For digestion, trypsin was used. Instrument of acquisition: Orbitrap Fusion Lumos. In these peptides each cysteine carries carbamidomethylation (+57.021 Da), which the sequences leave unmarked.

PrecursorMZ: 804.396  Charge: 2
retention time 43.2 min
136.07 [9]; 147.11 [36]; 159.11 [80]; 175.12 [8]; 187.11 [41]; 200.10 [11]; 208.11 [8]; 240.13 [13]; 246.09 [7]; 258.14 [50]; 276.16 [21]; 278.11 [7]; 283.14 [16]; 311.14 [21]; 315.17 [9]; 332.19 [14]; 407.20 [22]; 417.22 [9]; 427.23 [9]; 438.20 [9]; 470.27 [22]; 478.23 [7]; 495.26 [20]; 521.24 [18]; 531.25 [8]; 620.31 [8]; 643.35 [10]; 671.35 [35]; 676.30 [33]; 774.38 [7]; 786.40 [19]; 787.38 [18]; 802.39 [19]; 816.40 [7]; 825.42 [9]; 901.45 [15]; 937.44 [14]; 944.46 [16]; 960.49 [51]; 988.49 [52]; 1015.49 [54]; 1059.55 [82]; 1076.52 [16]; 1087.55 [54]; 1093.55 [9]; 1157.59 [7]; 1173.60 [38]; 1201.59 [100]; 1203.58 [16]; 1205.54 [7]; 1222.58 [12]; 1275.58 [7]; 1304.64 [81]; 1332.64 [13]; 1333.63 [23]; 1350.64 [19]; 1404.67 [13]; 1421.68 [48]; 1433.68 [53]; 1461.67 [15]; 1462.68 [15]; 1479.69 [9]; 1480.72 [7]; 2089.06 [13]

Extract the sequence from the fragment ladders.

Given a precursor m/z of 804.396 and a charge of 2+, the neutral mass equals 1606.777 Da.

Series: y; read from: C-terminus; start: water plus a proton (19.018):
y1 147.11: +128.09 = K
y2 276.16: +129.05 = E
y3 407.20: +131.04 = M
y4 521.24: +114.04 = N
y5 620.31: +99.07 = V
y 937.44: +317.13 = a gap consistent with M + W
y 1093.55: +156.11 = R
y 1222.58: +129.03 = E
y 1350.64: +128.06 = Q
y 1421.68: +71.04 = A
MH+ exceeds the last y ion by 186.10, corresponding to a gap consistent with S + V

We read the b series from the N-terminus, starting from a proton (1.007):
b2 187.11: +186.10 = a gap consistent with S + V
b3 258.14: +71.03 = A
b 671.35: +413.21 = a stretch of undetermined residues
b 825.42: +154.07 = a gap consistent with G + P
b 988.49: +163.07 = Y
b 1087.55: +99.06 = V
b 1201.59: +114.04 = N
b 1332.64: +131.05 = M
b 1461.67: +129.03 = E
From the final b ion to the whole peptide (MH+ minus water): 128.10 = K

That gives <186.10>AQER<154.07>YVNMEK; these steps do not settle the rest.

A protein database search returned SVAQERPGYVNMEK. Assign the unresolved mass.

SV weighs 186.100, for the gap of 186.10.
PG weighs 154.074, for the gap of 154.07.
Calculated mass 1606.777 Da; observed 1606.777 Da.

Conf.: firm
Fragment ions: 136.07 is imm Y, 147.11 is y1, 159.11 is a2, 187.11 is b2, 200.10 is int(AQ), 240.13 is b3-H2O, 246.09 is int(NM), 258.14 is b3, 276.16 is y2, 407.20 is y3, 417.22 is int(PGYV), 521.24 is y4, 620.31 is y5, 643.35 is a6, 671.35 is b6, 825.42 is b8, 937.44 is y8, 960.49 is a9, 988.49 is b9, 1059.55 is a10, 1076.52 is y9-NH3, 1087.55 is b10, 1093.55 is y9, 1173.60 is a11, 1201.59 is b11, 1222.58 is y10, 1304.64 is a12, 1332.64 is b12, 1333.63 is y11-NH3, 1350.64 is y11, 1404.67 is y12-NH3, 1421.68 is y12, 1433.68 is a13, 1461.67 is b13